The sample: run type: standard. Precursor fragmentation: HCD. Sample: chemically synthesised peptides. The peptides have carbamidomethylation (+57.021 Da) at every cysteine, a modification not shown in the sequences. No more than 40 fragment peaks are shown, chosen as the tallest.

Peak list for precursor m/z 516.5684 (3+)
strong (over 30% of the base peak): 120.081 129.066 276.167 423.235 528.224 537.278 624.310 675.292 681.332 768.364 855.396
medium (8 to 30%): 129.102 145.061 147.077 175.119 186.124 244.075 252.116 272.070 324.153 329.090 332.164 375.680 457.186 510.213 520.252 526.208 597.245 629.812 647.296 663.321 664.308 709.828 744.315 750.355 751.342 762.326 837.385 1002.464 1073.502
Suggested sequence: ECGKAFSSGSNFTR
Probability: 99%
Mods: only the fixed ones
Monoisotopic mass: 1546.6834 Da
Error: -0.0 ppm
Share of listed intensity explained: 82%
Cleavages seen: 12 of 13
Measured neutral mass: 1546.683 Da
Order not fixed by the main ion series: G3-K4
Annotation:
* 681.332 = y6
* 120.081 = imm(F)
* 537.278 = y4
* 423.235 = y3
* 528.224 = b5-18
* 768.364 = y7
* 624.310 = y5
* 675.292 = b6-18
* 855.396 = y8
* 276.167 = y2
* 272.070 = b2-18
* 186.124 = GK internal
* 629.812 = y12(2+)
* 175.119 = y1
* 520.252 = y4-17
* 664.308 = y6-17
* 457.186 = b4-18
* 1073.502 = y10
* 750.355 = y7-18
* 1002.464 = y9
* 145.061 = SG internal
* 762.326 = b7-18
* 751.342 = y7-17
* 332.164 = y6-18(2+)
* 375.680 = y7-18(2+)
* 709.828 = y13(2+)
* 663.321 = y6-18
* 329.090 = b3-18
* 837.385 = y8-18